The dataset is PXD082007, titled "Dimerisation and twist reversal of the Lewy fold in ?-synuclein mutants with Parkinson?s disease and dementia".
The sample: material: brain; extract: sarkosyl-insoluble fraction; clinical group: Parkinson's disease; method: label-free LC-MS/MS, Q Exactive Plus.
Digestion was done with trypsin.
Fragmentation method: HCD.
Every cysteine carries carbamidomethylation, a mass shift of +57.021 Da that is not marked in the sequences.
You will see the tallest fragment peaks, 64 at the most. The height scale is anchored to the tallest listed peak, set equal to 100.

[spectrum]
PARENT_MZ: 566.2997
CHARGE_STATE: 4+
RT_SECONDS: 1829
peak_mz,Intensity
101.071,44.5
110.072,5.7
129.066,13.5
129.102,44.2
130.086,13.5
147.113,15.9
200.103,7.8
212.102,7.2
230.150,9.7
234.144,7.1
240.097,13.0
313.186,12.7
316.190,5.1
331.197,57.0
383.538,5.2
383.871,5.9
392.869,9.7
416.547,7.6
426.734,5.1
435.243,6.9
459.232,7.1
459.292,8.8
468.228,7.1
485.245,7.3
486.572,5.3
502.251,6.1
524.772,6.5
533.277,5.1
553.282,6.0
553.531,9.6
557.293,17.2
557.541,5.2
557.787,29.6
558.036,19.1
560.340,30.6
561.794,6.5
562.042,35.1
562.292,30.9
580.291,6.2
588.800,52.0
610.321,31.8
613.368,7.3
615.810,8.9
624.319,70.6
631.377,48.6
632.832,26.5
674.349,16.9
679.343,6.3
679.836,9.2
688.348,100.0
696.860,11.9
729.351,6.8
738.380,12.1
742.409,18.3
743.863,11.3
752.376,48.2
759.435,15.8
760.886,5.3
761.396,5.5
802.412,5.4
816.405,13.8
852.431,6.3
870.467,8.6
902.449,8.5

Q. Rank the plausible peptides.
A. QRAEYMRIQAQQQATKPSK
ID confidence: near certain

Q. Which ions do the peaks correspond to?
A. 101.071 is a1 | 129.102 is y1-H2O | 130.086 is y1-NH3 | 147.113 is y1 | 200.103 is int QA | 230.150 is y4²⁺ | 234.144 is y2 | 313.186 is y3-H2O | 316.190 is y6²⁺ | 331.197 is y3 | 392.869 is b9³⁺ | 416.547 is b10³⁺ | 435.243 is y8-H2O²⁺ | 459.232 is b11³⁺ | 459.292 is y4 | 468.228 is b7²⁺ | 485.245 is b4 | 524.772 is b8²⁺ | 560.340 is y5 | 561.794 is p-H2O⁴⁺ | 562.042 is p-NH3⁴⁺ | 562.292 is p-NH3⁴⁺ iso1 | 580.291 is b9-NH3²⁺ | 588.800 is b9²⁺ | 613.368 is y6-H2O | 615.810 is b10-NH3²⁺ | 624.319 is b10²⁺ | 631.377 is y6 | 679.343 is b11-H2O²⁺ | 679.836 is b11-NH3²⁺ | 688.348 is b11²⁺ | 743.863 is b12-NH3²⁺ | 752.376 is b12²⁺ | 759.435 is y7 | 816.405 is b13²⁺ | 870.467 is y8-NH3 | 902.449 is b15²⁺

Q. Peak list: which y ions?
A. y1, y2, y3, y4, y5, y6 and y7.

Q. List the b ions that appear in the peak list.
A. b4, b7, b8, b9, b10, b11, b12, b13 and b15.